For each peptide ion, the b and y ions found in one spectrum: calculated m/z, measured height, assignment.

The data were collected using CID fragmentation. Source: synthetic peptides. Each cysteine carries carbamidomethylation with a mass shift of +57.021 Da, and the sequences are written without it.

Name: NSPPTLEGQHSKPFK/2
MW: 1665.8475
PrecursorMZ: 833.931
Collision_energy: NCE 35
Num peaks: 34
294.181 4 y2
299.135 5 b3
391.234 77 y3
396.188 1 b4
436.243 1 y7++
497.235 2 b5
519.329 11 y4
529.275 3 y9++
531.254 2 b10++
606.361 21 y5
610.320 10 b6
636.341 5 y11++
638.818 2 b12++
684.867 18 y12++
687.344 6 b13++
733.394 999 y13++
739.362 19 b7
743.420 26 y6
760.878 26 b14++
776.910 72 y14++
796.384 5 b8
871.478 6 y7
924.442 8 b9
928.500 69 y8
1057.542 51 y9
1061.501 17 b10
1148.533 15 b11
1170.627 17 y10
1271.674 10 y11
1276.628 79 b12
1368.727 37 y12
1373.681 1 b13
1465.780 14 y13
1520.749 2 b14

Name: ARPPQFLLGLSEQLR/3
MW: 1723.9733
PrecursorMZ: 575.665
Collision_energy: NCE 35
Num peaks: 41
175.119 56 y1
208.634 2 y3++
228.146 26 b2
273.156 3 y4++
275.658 7 b5++
288.203 130 y2
316.672 22 y5++
325.198 4 b3
349.193 39 b6++
373.214 90 y6++
401.725 83 y7++
405.735 510 b7++
416.262 165 y3
422.251 2 b4
458.267 126 y8++
514.809 36 y9++
545.304 474 y4
547.329 999 b10++
550.310 75 b5
588.343 18 y10++
590.846 505 b11++
632.336 779 y5
652.372 4 y11++
655.367 218 b12++
697.378 58 b6
700.898 5 y12++
719.396 386 b13++
745.420 228 y6
749.425 100 y13++
775.938 690 b14++
802.442 901 y7
810.462 150 b7
827.475 1 y14++
915.526 157 y8
923.546 97 b8
980.568 93 b9
1028.610 8 y9
1093.652 13 b10
1175.678 3 y10
1180.684 2 b11
1309.726 1 b12

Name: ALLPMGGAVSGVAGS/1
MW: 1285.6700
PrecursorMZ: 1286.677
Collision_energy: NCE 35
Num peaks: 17
526.306 5 b5
576.299 24 y7
640.349 30 b7
647.336 7 y8
704.357 17 y9
711.386 135 b8
761.379 43 y10
810.454 340 b9
892.419 8 y11
897.486 132 b10
954.508 107 b11
989.472 999 y12
1053.576 899 b12
1102.556 293 y13
1124.613 766 b13
1181.635 600 b14
1215.640 10 y14

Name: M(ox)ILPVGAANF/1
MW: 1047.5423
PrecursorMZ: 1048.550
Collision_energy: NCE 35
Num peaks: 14
351.166 5 y3
374.211 63 b3
422.203 7 y4
471.264 7 b4
479.225 30 y5
570.332 105 b5
578.293 8 y6
627.353 31 b6
675.346 999 y7
698.391 104 b7
769.428 198 b8
788.430 264 y8
883.471 178 b9
901.514 11 y9

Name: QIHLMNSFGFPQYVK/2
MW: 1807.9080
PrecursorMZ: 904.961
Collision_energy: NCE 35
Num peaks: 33
379.209 64 b3
409.245 75 y3
486.242 4 b8++
492.293 60 b4
493.261 22 y8++
537.303 20 y4
588.287 10 b10++
623.333 77 b5
634.356 813 y5
659.318 4 y11++
700.843 15 b12++
737.376 46 b6
781.424 163 y6
782.374 76 b13++
784.390 999 y13++
824.408 84 b7
831.909 147 b14++
838.446 324 y7
840.932 457 y14++
971.477 74 b8
985.514 189 y8
1028.498 62 b9
1072.546 214 y9
1175.567 364 b10
1186.589 390 y10
1272.619 8 b11
1317.630 440 y11
1400.678 46 b12
1430.714 215 y12
1563.741 31 b13
1567.773 77 y13
1662.810 38 b14
1680.857 19 y14

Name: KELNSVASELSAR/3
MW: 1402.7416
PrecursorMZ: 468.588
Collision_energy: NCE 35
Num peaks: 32
175.119 57 y1
186.118 8 b3++
223.640 45 y4++
243.140 14 b4++
246.156 282 y2
258.145 9 b2
286.656 40 b5++
288.161 58 y5++
331.677 284 y6++
333.188 874 y3
336.190 427 b6++
367.196 300 y7++
371.708 312 b7++
415.224 153 b8++
446.272 999 y4
460.246 100 y9++
479.746 230 b9++
485.272 33 b4
517.267 3 y10++
536.288 433 b10++
572.304 320 b5
575.315 211 y5
579.804 338 b11++
615.322 64 b12++
638.331 18 y12++
662.347 364 y6
671.372 352 b6
733.384 523 y7
742.409 234 b7
829.441 51 b8
832.452 5 y8
958.484 63 b9

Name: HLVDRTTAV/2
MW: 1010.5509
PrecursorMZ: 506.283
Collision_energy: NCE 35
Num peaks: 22
189.123 11 y2
233.126 1 b4++
251.150 505 b2
274.164 1 y5++
290.171 3 y3
311.177 8 b5++
350.219 47 b3
361.701 11 b6++
381.211 7 y7++
391.219 14 y4
412.225 80 b7++
437.753 9 y8++
447.743 426 b8++
465.246 50 b4
547.320 67 y5
621.347 11 b5
662.347 150 y6
722.394 12 b6
761.415 999 y7
823.442 14 b7
874.499 231 y8
894.479 15 b8